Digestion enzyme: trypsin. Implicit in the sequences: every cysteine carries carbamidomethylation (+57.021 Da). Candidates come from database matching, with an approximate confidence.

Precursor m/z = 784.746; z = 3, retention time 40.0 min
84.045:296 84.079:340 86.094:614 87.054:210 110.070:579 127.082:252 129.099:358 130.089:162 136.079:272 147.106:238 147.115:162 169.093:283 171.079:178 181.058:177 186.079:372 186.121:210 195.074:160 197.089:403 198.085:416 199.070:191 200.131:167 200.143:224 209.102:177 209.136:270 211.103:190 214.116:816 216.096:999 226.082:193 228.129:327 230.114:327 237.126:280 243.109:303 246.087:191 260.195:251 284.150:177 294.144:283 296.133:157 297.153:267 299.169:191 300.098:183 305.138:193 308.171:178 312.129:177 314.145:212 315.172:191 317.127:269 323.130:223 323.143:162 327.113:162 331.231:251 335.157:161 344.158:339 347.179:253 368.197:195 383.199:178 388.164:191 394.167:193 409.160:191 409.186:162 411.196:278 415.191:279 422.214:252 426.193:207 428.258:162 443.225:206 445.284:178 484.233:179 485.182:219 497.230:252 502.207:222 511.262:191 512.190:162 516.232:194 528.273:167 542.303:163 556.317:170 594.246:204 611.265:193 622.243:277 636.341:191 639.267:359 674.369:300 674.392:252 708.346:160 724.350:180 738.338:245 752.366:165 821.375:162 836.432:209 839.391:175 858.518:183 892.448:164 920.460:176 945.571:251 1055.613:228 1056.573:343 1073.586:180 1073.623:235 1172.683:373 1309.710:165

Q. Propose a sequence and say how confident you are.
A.
1) VNTNINAMNAHVQSALTQNALK 99%

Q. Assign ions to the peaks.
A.
- 84.045: Q-NH3 immonium
- 110.070: H immonium
- 130.089: y(1)-NH3
- 147.115: y(1)
- 186.121: a(2)
- 214.116: b(2)
- 260.195: y(2)
- 297.153: b(3)-H2O
- 315.172: b(3)
- 331.231: y(3)
- 344.158: internal-TQN
- 411.196: b(4)-H2O
- 428.258: y(4)-NH3
- 445.284: y(4)
- 542.303: b(5)
- 556.317: y(5)-NH3
- 674.392: y(6)
- 858.518: y(8)
- 1055.613: y(10)-H2O
- 1056.573: y(10)-NH3
- 1073.586: y(10)
- 1172.683: y(11)

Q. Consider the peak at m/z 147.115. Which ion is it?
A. The peak at m/z 147.115 belongs to y(1), i.e. the last residue (K), charge 1+.

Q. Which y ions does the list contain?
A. y1, y2, y3, y4, y6, y8, y10 and y11.